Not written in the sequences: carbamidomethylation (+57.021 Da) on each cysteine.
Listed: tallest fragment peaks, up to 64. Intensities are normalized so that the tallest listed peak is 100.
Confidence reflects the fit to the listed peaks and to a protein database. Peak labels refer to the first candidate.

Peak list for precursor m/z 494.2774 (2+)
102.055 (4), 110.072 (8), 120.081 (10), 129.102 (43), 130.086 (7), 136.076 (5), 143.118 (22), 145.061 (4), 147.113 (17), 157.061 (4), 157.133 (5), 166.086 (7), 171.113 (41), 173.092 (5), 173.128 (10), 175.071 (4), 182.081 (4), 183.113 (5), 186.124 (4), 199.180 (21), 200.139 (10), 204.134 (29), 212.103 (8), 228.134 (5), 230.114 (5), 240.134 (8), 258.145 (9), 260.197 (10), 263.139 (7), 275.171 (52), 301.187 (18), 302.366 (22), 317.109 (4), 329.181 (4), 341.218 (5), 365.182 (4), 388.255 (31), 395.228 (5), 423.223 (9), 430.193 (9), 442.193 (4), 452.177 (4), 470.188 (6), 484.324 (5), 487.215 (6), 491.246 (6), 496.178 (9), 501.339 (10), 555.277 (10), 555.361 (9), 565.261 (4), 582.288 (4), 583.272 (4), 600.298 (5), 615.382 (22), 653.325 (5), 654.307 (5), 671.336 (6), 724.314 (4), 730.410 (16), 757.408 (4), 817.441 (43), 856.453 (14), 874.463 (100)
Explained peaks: 129.102 -> y1-H2O | 130.086 -> y1-NH3 | 143.118 -> a2 | 145.061 -> int. GS | 147.113 -> y1 | 171.113 -> b2 | 186.124 -> y2-H2O | 200.139 -> int. NL-CO | 204.134 -> y2 | 228.134 -> int. NL | 240.134 -> b3-H2O | 258.145 -> b3 | 275.171 -> y3 | 317.109 -> int. SDN | 341.218 -> int. NLL | 388.255 -> y4 | 430.193 -> int. SDNL | 470.188 -> b5-NH3 | 487.215 -> b5 | 501.339 -> y5 | 582.288 -> b6-H2O | 583.272 -> b6-NH3 | 600.298 -> b6 | 615.382 -> y6 | 730.410 -> y7 | 817.441 -> y8 | 856.453 -> y9-H2O | 874.463 -> y9
Peptide call: LGSDNLLAGK [99%]
Modifications: none
Chemical formula: C42H74N12O15
Calculated monoisotopic mass: 986.5397 Da
Precursor mass error: +0.6 ppm
Measured neutral mass: 986.540 Da
Order not shown by the fragments: none

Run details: Sample from Legionella pneumophila. Digestion protease: trypsin. Mass spectrometer: Q Exactive. Fragmentation method: HCD.